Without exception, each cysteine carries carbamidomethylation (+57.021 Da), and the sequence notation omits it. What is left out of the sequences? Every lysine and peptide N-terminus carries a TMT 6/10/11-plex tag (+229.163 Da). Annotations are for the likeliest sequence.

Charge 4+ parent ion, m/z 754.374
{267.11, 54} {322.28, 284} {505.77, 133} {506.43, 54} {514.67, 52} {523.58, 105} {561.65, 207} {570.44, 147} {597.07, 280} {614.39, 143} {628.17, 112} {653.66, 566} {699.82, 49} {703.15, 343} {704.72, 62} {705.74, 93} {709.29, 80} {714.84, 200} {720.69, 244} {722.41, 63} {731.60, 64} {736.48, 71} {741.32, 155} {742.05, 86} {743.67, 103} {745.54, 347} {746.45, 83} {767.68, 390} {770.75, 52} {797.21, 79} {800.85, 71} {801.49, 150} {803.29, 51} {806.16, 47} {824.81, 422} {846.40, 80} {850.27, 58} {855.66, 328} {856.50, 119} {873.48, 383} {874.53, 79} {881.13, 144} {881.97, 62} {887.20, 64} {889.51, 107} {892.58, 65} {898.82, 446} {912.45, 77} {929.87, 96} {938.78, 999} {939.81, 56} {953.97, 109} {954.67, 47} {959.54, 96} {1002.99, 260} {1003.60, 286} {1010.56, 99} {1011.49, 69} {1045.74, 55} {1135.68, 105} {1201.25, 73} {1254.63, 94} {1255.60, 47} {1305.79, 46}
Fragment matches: y2 at 322.28, y7++ at 505.77, b7++ at 523.58, y8++ at 570.44, b8++ at 597.07, y4 at 614.39, y9++ at 628.17, b9++ at 653.66, b10++ at 703.15, y11++ at 741.32, y5 at 745.54, y5 isotope at 746.45, b11++ at 767.68, b18+++ at 801.49, y12++ at 806.16, b12++ at 824.81, y13++ at 855.66, y6 at 873.48, y6 isotope at 874.53, b13++ at 881.13, b20+++ at 898.82, b14++ at 938.78, b15++ at 1002.99, y7 at 1010.56, y7 isotope at 1011.49, b7 at 1045.74, b17++ at 1135.68, b18++ at 1201.25, y9 at 1254.63, y9 isotope at 1255.60, b9 at 1305.79
Interpretation: RLCPTTSFLVENLDEHQMYEFR
Match confidence: secure
Formula: C130[13C]4H205N34[15N]O40S2; Matched intensity: 69%; Cleavages seen: 13 of 21; From protein: Titin (Ttn, A2ASS6); Residues: 17136-17157; Precursor neutral mass: 3013.467 Da; Order not fixed by the main ion series: R1-S7, Y19-E20, F21-R22

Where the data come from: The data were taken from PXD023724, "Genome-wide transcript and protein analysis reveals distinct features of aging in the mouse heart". The analysed material came from Mus musculus. Cross-sectional aging study of hearts from genetically diverse Diversity Outbred mice at 6, 12 and 18 months of age, combining transcriptome and TMT proteome data to find age-related changes and genetic loci modulating them. Ten mice of mixed age and sex were labelled per TMT 10-plex batch, and each batch was fractionated. Sample conditions: strain: Diversity Outbred; material: heart; mixed in run: 10 mice of ages 6, 12 and 18 months, both sexes. Protease used: trypsin. Note that the data were acquired on Orbitrap Fusion with CID fragmentation. Fragment masses are of low resolution, good to about 0.5 m/z.